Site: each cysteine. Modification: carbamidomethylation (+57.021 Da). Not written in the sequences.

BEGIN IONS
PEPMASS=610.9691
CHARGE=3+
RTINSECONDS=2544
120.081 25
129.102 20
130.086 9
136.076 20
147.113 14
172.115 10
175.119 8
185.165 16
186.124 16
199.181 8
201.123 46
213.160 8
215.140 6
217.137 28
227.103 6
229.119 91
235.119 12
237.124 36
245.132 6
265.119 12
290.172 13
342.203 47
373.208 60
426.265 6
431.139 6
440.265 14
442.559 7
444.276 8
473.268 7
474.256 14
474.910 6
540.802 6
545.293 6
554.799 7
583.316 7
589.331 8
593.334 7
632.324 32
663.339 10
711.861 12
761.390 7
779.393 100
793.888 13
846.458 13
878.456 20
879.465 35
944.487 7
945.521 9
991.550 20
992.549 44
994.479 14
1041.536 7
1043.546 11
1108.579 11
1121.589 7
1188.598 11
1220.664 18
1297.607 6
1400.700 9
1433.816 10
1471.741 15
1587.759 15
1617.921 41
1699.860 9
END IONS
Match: MLDAEDIVNTARPDE(+14.02)K
ID confidence: possible
Competing matches: nothing close
Fragment ions:
  217.137 a2
  129.102 y1-H2O
  1471.741 y13
  147.113 y1
  793.888 y14^2+
  290.172 y2
  1043.546 y9
  1400.700 y12
  1699.860 y15
  130.086 y1-NH3
  944.487 y8
  245.132 b2

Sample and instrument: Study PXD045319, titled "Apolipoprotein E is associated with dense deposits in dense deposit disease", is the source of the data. Source species: Homo sapiens. Sample conditions: material: laser-microdissected glomeruli (FFPE kidney biopsy). Proteins were cut into peptides with trypsin.